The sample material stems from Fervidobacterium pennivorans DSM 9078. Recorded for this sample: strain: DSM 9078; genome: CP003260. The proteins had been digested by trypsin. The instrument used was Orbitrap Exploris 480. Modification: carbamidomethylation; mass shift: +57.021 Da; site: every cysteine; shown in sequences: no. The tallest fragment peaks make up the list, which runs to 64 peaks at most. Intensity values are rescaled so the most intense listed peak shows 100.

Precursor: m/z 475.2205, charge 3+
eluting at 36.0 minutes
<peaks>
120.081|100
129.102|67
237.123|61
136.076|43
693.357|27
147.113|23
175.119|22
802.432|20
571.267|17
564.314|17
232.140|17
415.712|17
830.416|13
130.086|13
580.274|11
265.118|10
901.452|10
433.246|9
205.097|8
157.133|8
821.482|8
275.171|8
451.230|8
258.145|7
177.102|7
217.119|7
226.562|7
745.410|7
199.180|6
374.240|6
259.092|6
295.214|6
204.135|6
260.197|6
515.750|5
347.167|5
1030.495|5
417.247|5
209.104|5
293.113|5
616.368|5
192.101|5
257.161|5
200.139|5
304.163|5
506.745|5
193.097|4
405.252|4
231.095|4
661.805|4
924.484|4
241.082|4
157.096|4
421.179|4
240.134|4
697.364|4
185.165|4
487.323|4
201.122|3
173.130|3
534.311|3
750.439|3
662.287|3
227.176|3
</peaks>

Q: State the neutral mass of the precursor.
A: Take the m/z, subtract 1.00728, multiply what remains by 3, and you get 1422.640 Da.

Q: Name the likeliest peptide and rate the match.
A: TYEEAHEFIER
Match probability: 99%

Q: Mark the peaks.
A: F immonium at 120.081; a2 at 237.123; Y immonium at 136.076; y5 at 693.357; y1 at 175.119; y9-H2O^2 at 571.267; y4 at 564.314; y6^2 at 415.712; y6 at 830.416; y9^2 at 580.274; b2 at 265.118; y7 at 901.452; y7^2 at 451.230; internal EE at 259.092; y8^2 at 515.750; y8 at 1030.495; y3 at 417.247; internal AH at 209.104; internal YE at 293.113; y2 at 304.163; y8-H2O^2 at 506.745; y10^2 at 661.805; internal EE-H2O at 241.082

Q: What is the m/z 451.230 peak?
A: At m/z 451.230: y7^2, corresponding to the last 7 residues (AHEFIER), charge 2+.

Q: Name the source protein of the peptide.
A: Hydrogenase, Fe-only (Ferpe_0862, H9UBT3), residues 272 to 282.

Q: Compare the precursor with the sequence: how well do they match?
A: Computed m/z 475.2211, giving -1.3 ppm error.